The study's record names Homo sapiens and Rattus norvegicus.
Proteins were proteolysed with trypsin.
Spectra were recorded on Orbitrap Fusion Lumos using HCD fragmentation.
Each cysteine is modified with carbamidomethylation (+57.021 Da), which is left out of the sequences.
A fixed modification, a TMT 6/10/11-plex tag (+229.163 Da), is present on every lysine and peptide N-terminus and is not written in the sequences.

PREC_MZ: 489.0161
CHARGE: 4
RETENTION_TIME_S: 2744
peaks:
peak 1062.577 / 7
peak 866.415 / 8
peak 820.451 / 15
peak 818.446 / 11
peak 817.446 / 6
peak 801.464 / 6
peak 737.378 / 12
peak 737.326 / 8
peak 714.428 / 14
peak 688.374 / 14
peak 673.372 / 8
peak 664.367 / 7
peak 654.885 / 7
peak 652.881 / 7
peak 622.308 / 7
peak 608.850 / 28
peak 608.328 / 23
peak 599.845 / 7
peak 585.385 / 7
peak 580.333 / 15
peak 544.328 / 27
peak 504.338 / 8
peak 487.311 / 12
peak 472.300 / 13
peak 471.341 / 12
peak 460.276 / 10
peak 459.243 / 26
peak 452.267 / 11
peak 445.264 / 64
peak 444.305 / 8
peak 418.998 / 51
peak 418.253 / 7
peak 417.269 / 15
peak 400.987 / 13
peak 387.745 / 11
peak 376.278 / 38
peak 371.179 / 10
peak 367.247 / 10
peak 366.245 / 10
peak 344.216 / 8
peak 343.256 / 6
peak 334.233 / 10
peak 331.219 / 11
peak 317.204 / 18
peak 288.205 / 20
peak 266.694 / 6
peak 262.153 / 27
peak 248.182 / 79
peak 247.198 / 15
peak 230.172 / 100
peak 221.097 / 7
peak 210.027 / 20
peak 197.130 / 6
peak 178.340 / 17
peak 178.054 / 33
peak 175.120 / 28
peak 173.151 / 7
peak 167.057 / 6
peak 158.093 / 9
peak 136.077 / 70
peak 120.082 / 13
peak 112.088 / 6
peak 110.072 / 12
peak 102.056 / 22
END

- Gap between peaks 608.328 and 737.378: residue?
  They sit 129.050 apart, and that matches glutamate (E) (residue mass 129.043).

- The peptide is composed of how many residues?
  It contains 12 residues.

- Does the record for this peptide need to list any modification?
  Yes. Modification entry: deamidation on Q5.

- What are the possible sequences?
  SQYEQ(+0.98)LAEQNRK
Confidence: 99%

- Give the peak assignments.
  intact tag at 230.172, immonium Y at 136.077, b2 at 445.264, y1 at 376.278, y8++ at 608.850, y7++ at 544.328, b3 at 608.328, immonium E at 102.056, b1 at 317.204, a3 at 580.333, a2 at 417.269, b4 at 737.378, y5++ at 452.267, y4++ at 387.745, b5 at 866.415, y9++ at 673.372, y8-H2O++ at 599.845, y9-H2O++ at 664.367, y2++ at 266.694, immonium R-NH3 at 112.088

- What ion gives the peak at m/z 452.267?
  m/z 452.267, ion y5++, the last 5 residues (EQNRK), charge 2+.

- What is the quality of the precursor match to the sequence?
  The mass error is -0.8 ppm, as the calculated m/z is 489.0165.

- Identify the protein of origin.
  Keratin, type I cytoskeletal 10 (KRT10, P13645, Homo sapiens), residues 323 to 334.